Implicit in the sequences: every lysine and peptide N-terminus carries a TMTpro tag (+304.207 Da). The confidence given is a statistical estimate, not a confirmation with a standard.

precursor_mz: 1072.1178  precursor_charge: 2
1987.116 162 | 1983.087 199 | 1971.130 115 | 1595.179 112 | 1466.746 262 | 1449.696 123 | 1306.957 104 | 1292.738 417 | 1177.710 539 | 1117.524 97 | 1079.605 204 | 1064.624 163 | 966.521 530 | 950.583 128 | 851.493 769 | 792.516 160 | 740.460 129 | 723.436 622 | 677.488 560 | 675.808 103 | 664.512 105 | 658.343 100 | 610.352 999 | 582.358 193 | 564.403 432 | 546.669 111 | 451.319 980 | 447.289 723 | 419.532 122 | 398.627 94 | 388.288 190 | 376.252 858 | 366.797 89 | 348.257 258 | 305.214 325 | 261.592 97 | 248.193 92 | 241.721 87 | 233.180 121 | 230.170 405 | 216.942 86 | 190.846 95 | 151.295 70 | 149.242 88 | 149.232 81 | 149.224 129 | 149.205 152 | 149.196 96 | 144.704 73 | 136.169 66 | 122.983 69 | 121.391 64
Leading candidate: AAYLQN(+0.98)LNSADLLK
Reliability: secure
Also possible: none
PTMs: deamidation on N6 | Intensity explained: 70% | Cleavages seen: 12 of 13 | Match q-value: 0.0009
Peaks accounted for: 610.352 = b3, 451.319 = y1, 376.252 = b1, 851.493 = b5, 447.289 = b2, 723.436 = b4, 677.488 = y3, 1177.710 = y8, 966.521 = b6, 564.403 = y2, 1292.738 = y9, 305.214 = whole tag, 1466.746 = b11, 348.257 = a1, 1079.605 = b7, 582.358 = a3, 1064.624 = y7, 792.516 = y4, 950.583 = y6

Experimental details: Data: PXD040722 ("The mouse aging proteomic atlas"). Sample source (organism): Mus musculus. Digestion was done with trypsin. The mass spectrometer was Orbitrap Fusion Lumos.